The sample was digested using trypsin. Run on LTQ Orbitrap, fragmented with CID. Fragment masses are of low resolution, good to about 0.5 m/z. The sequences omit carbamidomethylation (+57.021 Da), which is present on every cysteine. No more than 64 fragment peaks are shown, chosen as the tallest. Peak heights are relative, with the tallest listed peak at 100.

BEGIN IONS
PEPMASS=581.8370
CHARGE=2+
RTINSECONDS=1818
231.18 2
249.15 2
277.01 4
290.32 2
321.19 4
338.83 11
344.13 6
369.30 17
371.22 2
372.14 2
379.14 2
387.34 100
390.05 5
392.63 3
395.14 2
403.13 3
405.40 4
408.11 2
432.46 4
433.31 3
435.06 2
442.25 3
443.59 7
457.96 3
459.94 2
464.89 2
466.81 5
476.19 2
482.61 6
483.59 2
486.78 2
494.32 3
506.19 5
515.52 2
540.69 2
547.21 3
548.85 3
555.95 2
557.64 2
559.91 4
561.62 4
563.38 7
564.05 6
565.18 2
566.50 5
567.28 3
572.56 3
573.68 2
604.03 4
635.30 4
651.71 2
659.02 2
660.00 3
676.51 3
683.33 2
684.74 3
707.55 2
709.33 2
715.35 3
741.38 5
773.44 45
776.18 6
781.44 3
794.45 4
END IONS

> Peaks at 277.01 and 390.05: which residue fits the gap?
Gap 113.04: leucine or isoleucine (L/I), residue mass 113.08.

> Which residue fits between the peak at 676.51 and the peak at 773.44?
Taking the difference yields 96.93, in agreement with proline (P), residue mass 97.05.

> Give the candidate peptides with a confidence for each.
EFIPPPLPPR
Confidence in the match: 99%

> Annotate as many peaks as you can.
369.30	y3
676.51	y6
338.83	y6++
773.44	y7
387.34	y7++
277.01	b2
390.05	b3
794.45	b7
372.14	b3-H2O

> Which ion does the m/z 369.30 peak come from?
Ion: y3. m/z: 369.30. Corresponds to the last 3 residues (PPR), charge 1+.

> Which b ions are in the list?
b2, b3 and b7.

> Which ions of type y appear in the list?
y3, y6 and y7.